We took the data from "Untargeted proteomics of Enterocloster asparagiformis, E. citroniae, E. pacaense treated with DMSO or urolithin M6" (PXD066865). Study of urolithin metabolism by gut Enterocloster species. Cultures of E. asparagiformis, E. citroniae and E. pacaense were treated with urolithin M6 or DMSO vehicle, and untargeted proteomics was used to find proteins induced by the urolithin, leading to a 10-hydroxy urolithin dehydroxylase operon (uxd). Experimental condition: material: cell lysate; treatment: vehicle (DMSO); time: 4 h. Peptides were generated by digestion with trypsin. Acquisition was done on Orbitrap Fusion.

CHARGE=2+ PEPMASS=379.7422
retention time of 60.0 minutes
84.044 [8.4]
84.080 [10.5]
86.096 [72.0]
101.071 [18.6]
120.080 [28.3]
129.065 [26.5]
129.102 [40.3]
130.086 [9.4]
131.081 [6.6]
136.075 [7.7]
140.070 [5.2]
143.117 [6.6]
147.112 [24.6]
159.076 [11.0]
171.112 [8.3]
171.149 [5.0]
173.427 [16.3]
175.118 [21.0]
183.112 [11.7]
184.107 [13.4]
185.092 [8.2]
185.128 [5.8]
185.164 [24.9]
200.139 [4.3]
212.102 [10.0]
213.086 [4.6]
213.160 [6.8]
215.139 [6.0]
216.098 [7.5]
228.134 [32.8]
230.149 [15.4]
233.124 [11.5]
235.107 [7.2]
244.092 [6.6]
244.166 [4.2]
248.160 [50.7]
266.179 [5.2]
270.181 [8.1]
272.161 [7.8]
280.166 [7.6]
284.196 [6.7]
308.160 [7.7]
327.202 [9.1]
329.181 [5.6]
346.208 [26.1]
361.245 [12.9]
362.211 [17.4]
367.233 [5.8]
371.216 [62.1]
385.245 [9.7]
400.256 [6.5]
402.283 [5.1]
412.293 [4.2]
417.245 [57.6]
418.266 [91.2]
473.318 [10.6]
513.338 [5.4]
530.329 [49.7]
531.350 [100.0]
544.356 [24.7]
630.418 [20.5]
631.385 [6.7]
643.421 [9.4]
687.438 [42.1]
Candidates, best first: {"AGVIGITK": 0.70, "AGVIGLTK": 0.30}
Observed mass: 757.470 Da
What each peak is, assuming the first: [(147.112, "y_1 +K"), (248.160, "y_2 +T"), (361.245, "y_3 +I"), (418.266, "y_4 +G"), (531.350, "y_5 +I"), (266.179, "y_5²⁺"), (630.418, "y_6 +V"), (687.438, "y_7 +G"), (129.065, "b_2 +AG"), (228.134, "b_3 +V"), (129.102, "y_1-H2O"), (130.086, "y_1-NH3"), (230.149, "y_2-H2O"), (400.256, "y_4-H2O"), (513.338, "y_5-H2O"), (101.071, "a_2"), (200.139, "a_3"), (143.117, "int IG-CO"), (171.112, "int IG"), (185.164, "int VI-CO"), (213.160, "int VI"), (215.139, "int IT"), (270.181, "int GVI"), (272.161, "int GIT"), (284.196, "int IGI"), (327.202, "int GVIG"), (385.245, "int IGIT"), (84.080, "immonium K-NH3"), (86.096, "immonium L/I")]